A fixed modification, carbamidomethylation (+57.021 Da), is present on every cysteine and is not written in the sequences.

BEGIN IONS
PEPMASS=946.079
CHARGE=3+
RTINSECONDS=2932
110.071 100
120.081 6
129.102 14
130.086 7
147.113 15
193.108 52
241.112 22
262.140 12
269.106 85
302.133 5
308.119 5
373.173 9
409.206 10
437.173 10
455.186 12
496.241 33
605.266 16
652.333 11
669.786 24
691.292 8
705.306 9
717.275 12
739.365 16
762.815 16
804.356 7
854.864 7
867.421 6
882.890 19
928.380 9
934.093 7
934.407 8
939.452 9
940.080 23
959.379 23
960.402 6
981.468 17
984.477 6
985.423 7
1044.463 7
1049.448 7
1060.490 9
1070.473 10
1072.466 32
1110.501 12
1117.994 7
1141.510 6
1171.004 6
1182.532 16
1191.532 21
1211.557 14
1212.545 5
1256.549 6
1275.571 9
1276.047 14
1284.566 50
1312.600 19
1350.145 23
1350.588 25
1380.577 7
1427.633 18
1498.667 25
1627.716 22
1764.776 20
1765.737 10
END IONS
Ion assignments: 147.113 y1, 262.140 y2, 409.206 y3, 496.241 y4, 652.333 y6, 739.365 y7, 867.421 y8, 981.468 y9, 1110.501 y10, 1211.557 y11, 1312.600 y12, 1427.633 y13, 1498.667 y14, 1627.716 y15, 1764.776 y16, 882.890 y16^2, 1060.490 y19^2, 1117.994 y20^2, 1191.532 y21^2, 1284.566 y22^2, 269.106 b2, 455.186 b3, 717.275 b5, 959.379 b7, 1072.466 b8, 605.266 b9^2, 669.786 b10^2, 705.306 b11^2, 762.815 b12^2, 928.380 b15^2, 985.423 b16^2, 1049.448 b17^2, 1171.004 b20^2, 129.102 y1-18, 130.086 y1-17, 1182.532 y21-18^2, 1275.571 y22-18^2, 1276.047 y22-17^2, 437.173 b3-18, 854.864 b14-18^2, 241.112 a2, 940.080 p-18^3, 110.071 H immonium, 120.081 F immonium
Rank 1: HMWFDNQIHEADTTENQSGVSFDK
Match probability: 0.99
Other contenders: n/a
Molecular formula: C122H174N34O43S | Monoisotopic mass: 2835.2195 Da | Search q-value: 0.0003 | Measured neutral mass: 2835.215 Da | Cleavage: one end was not made by the enzyme

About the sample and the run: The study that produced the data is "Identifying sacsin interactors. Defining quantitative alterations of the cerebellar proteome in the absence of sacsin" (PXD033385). The study's record names Homo sapiens and Mus musculus. Experimental condition: strain: C57BL/6; material: cerebellum; genotype: Sacs knockout; extract: whole tissue lysate (8 M urea); method: Orbitrap Exploris 480. The protein sample was treated with trypsin for digestion. The fragmentation method was HCD.